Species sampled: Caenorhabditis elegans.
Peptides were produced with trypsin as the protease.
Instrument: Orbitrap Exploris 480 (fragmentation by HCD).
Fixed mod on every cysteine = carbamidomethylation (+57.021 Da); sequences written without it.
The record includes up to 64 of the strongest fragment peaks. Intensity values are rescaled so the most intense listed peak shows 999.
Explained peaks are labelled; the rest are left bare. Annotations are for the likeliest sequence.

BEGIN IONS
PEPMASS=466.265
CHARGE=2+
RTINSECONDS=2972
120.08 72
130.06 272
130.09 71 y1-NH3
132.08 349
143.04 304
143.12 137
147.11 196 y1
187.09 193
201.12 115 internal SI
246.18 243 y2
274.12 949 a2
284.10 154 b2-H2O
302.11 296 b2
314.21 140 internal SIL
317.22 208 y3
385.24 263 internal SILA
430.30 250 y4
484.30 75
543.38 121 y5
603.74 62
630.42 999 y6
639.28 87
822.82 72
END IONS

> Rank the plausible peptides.
DWSILAVK (99%)

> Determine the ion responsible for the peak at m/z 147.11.
Peak at m/z 147.11, assigned y1: the last residue (K), charge 1+.

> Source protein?
Death-associated protein kinase dapk-1 (dapk-1, O44997), residues 1322 to 1329.

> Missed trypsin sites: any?
None present.